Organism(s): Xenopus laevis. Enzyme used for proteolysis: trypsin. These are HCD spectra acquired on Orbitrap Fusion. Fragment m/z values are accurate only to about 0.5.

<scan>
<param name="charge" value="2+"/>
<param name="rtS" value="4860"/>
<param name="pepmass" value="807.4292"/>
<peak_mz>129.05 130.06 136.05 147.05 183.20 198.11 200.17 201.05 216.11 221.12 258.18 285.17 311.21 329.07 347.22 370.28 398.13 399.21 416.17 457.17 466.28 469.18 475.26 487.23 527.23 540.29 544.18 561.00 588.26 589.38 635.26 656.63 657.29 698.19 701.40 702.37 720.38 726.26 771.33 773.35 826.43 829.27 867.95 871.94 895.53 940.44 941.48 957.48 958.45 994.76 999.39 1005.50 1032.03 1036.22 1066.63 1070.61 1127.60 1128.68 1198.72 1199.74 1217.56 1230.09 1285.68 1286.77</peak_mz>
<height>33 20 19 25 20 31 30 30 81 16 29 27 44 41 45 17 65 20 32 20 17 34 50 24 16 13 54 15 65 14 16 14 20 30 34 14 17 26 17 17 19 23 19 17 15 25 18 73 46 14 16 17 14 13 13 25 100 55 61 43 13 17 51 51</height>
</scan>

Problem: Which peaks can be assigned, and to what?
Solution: y10 1127.60; y8 957.48; b4-H2O 398.13; y5 588.26; y11 1198.72; y10 13C 1128.68; b6 544.18; y12 13C 1286.77; y12 1285.68; y4 475.26; y8 13C 958.45; y3 347.22; y11 13C 1199.74; b3 329.07; y6 701.40; b5-H2O 469.18; y1-H2O 129.05; b4 416.17; b2 201.05; y2-H2O 258.18; y1 147.05; y8-NH3 940.44; y9 1070.61; b5 487.23; b7 657.29; y4-H2O 457.17; y8-NH3 13C 941.48; b6-NH3 527.23; y6 13C 702.37; y5 13C 589.38

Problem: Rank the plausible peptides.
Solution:
* (+42.01)-ASQSAGIQQLLQAEK [0.99]

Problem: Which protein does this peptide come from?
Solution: V-type proton ATPase subunit G (atp6v1g1.L, A0A8J1LJB7), residues 28 to 42 (shared; other genes: 2).

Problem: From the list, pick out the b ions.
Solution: b2, b3, b4, b5, b6 and b7.

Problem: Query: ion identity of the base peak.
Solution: The ion at m/z 1127.60 is y10, corresponding to the last 10 residues (GIQQLLQAEK), charge 1+.

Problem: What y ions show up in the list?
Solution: y1, y3, y4, y5, y6, y8, y9, y10, y11 and y12.